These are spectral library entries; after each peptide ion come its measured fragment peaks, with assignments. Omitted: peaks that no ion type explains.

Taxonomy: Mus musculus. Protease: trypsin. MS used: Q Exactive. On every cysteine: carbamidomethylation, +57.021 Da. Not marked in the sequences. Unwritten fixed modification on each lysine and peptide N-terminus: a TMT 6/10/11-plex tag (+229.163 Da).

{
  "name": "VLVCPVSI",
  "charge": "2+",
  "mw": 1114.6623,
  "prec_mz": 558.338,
  "mz_values": [132.102, 133.043, 169.133, 187.107, 197.128, 201.123, 219.134, 230.170, 258.089, 266.150, 284.160, 301.243, 329.238, 357.159, 397.242, 414.325, 415.255, 442.322, 444.190, 513.398, 541.390, 673.425, 701.420, 798.476, 869.545, 897.542, 966.561, 984.573],
  "intensity_values": [133, 277, 559, 46, 90, 49, 319, 67, 15, 46, 134, 37, 130, 35, 16, 22, 36, 302, 12, 35, 622, 150, 1000, 34, 72, 110, 20, 15],
  "ann": ["y(1)", "imm. C(cam)", "int(PV-CO)", "int(VS)", "int(PV)", "y(2)-H2O", "y(2)", "cleaved tag", "int(CP)", "int(PVS-H2O)", "int(PVS)", "a(1)", "b(1)", "int(VCP)", "y(4)-H2O", "a(2)", "y(4)", "b(2)", "int(CPVS)", "a(3)", "b(3)", "a(4)", "b(4)", "b(5)", "a(6)", "b(6)", "b(7)-H2O", "b(7)"]
}
Probability: 99%

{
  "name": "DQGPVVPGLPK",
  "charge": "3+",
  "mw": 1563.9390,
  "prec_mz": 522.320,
  "mz_values": [155.082, 230.171, 237.168, 254.149, 268.166, 293.711, 345.198, 370.747, 376.276, 445.262, 473.328, 530.278, 586.417, 627.332, 643.436, 698.405, 726.400, 740.488, 797.473, 825.468, 979.546],
  "intensity_values": [414, 143, 141, 13, 177, 20, 58, 131, 139, 13, 1000, 294, 30, 39, 91, 204, 507, 266, 92, 324, 49],
  "ann": ["int(GP)", "cleaved tag", "y(2) 2+", "int(GPV)", "int(PGL)", "y(3) 2+", "b(1)", "y(5) 2+", "y(1)", "a(2)", "y(2)", "b(3)", "y(3)", "b(4)", "y(4)", "a(5)", "b(5)", "y(5)", "a(6)", "b(6)", "b(8)"]
}
Probability: 99%

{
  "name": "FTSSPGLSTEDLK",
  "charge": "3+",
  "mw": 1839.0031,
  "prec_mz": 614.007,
  "mz_values": [102.056, 120.081, 155.082, 161.092, 171.077, 189.088, 201.123, 203.103, 213.088, 230.171, 231.098, 245.078, 268.166, 346.124, 349.242, 355.200, 376.276, 377.238, 433.158, 478.289, 489.361, 547.314, 565.318, 586.382, 604.388, 608.340, 624.359, 634.341, 652.351, 715.418, 733.430, 778.429, 788.417, 806.425, 834.478, 891.513, 919.511, 921.513, 1006.543],
  "intensity_values": [65, 56, 126, 61, 113, 74, 49, 81, 33, 411, 84, 36, 52, 58, 29, 60, 990, 59, 46, 91, 648, 32, 184, 28, 765, 34, 98, 206, 650, 113, 396, 57, 35, 1000, 189, 160, 333, 201, 94],
  "ann": ["imm. E", "imm. F", "int(PG)", "int(TS-CO)", "int(TS-H2O)", "int(TS)", "int(LS)", "int(TE-CO)", "int(TE-H2O)", "cleaved tag", "int(TE)", "int(ED)", "int(PGL)", "int(TED)", "a(1)", "int(SPGL)", "y(1)", "b(1)", "int(STED)", "b(2)", "y(2)", "b(3)-H2O", "b(3)", "y(3)-H2O", "y(3)", "precursor-NH3 3+", "a(4)", "b(4)-H2O", "b(4)", "y(4)-H2O", "y(4)", "a(6)", "b(6)-H2O", "b(6)", "y(5)", "a(7)", "b(7)", "y(6)", "b(8)"]
}
Probability: 99%

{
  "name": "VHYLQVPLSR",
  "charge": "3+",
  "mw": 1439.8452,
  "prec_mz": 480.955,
  "mz_values": [101.071, 110.072, 136.076, 158.093, 175.119, 230.171, 233.652, 236.648, 315.184, 329.238, 371.726, 435.756, 438.303, 454.282, 455.260, 466.300, 472.291, 571.354, 629.362, 699.413, 742.446, 812.495, 870.508],
  "intensity_values": [137, 181, 1000, 49, 282, 934, 183, 143, 375, 267, 187, 337, 77, 49, 113, 657, 826, 247, 329, 287, 264, 108, 67],
  "ann": ["imm. Q", "imm. H", "imm. Y", "y(1)-NH3", "y(1)", "cleaved tag", "b(2) 2+", "y(4) 2+", "b(3) 2+", "b(1)", "b(4) 2+", "b(5) 2+", "a(2)", "y(4)-H2O", "y(4)-NH3", "b(2)", "y(4)", "y(5)", "b(3)", "y(6)", "b(4)", "y(7)", "b(5)"]
}
Probability: 99%

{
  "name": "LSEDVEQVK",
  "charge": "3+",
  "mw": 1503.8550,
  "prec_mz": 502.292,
  "mz_values": [101.071, 102.055, 200.140, 201.124, 211.108, 228.134, 229.119, 230.171, 238.176, 240.098, 258.108, 315.259, 343.255, 358.215, 359.248, 376.276, 416.261, 430.288, 475.345, 531.337, 585.390, 586.377, 603.404, 656.346, 674.356, 714.437, 715.426, 732.446, 745.429, 755.411, 773.425, 874.470, 902.469, 1030.528],
  "intensity_values": [67, 191, 13, 11, 17, 11, 23, 214, 19, 104, 30, 25, 70, 19, 10, 800, 27, 48, 435, 16, 26, 134, 210, 22, 1000, 45, 32, 68, 36, 12, 330, 33, 157, 45],
  "ann": ["imm. Q", "imm. E", "int(QV-CO)", "int(VE-CO)", "int(VE-H2O)", "int(QV)", "int(VE)", "cleaved tag", "y(2) 2+", "int(EQ-H2O)", "int(EQ)", "a(1)", "b(1)", "y(4)-NH3 2+", "y(1)-NH3", "y(1)", "y(5) 2+", "b(2)", "y(2)", "a(3)", "y(3)-H2O", "y(3)-NH3", "y(3)", "b(4)-H2O", "b(4)", "y(4)-H2O", "y(4)-NH3", "y(4)", "a(5)", "b(5)-H2O", "b(5)", "a(6)", "b(6)", "b(7)"]
}
Probability: 99%

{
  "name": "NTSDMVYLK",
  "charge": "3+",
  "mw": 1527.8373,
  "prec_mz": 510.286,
  "mz_values": [104.053, 136.076, 230.170, 249.160, 277.154, 344.211, 376.276, 445.256, 489.360, 504.614, 532.293, 629.305, 647.320, 652.423, 750.365, 751.489, 778.361, 877.429, 1040.497],
  "intensity_values": [220, 795, 424, 128, 27, 47, 1000, 39, 643, 24, 31, 28, 978, 580, 39, 47, 774, 315, 42],
  "ann": ["imm. M", "imm. Y", "cleaved tag", "int(YL-CO)", "int(YL)", "b(1)", "y(1)", "b(2)", "y(2)", "precursor-NH3 3+", "b(3)", "b(4)-H2O", "b(4)", "y(3)", "a(5)", "y(4)", "b(5)", "b(6)", "b(7)"]
}
Probability: 99%